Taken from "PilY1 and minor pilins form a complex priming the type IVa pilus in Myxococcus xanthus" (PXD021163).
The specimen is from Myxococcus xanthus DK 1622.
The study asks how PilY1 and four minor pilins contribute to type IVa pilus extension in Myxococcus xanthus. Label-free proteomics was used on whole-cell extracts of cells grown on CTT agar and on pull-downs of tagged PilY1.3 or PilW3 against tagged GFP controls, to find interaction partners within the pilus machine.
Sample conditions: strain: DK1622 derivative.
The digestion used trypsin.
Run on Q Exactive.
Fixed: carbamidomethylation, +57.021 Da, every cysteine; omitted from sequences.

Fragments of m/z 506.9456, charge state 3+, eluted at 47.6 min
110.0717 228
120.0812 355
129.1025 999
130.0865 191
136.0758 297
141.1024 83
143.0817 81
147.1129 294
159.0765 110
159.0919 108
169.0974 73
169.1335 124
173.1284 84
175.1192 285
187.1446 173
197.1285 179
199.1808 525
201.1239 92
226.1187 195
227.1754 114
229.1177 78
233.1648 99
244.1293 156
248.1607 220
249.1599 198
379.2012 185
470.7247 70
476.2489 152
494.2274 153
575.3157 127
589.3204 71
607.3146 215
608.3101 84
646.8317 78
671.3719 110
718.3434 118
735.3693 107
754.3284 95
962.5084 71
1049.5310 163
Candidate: LLDKSNLQLDMTK - 99%
Bonds covered: 11 of 12; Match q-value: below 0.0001; Protein: Type IV pilus assembly ATPase PilB (pilB, Q1D098); Residues: 283-295; Organism: Myxococcus xanthus; Observed mass: 1517.815 Da; Order not shown by the fragments: none
Interpreted peaks:
110.0717 228 n/a
120.0812 355 n/a
129.1025 999 y1-H2O
130.0865 191 y1-NH3
136.0758 297 n/a
141.1024 83 n/a
143.0817 81 n/a
147.1129 294 y1
159.0765 110 n/a
159.0919 108 n/a
169.0974 73 n/a
169.1335 124 n/a
173.1284 84 n/a
175.1192 285 n/a
187.1446 173 n/a
197.1285 179 n/a
199.1808 525 a2
201.1239 92 n/a
226.1187 195 n/a
227.1754 114 b2
229.1177 78 n/a
233.1648 99 n/a
244.1293 156 n/a
248.1607 220 y2
249.1599 198 n/a
379.2012 185 y3
470.7247 70 n/a
476.2489 152 n/a
494.2274 153 y4
575.3157 127 n/a
589.3204 71 y10²⁺
607.3146 215 y5
608.3101 84 n/a
646.8317 78 y11²⁺
671.3719 110 b6
718.3434 118 y6-NH3
735.3693 107 y6
754.3284 95 n/a
962.5084 71 y8
1049.5310 163 y9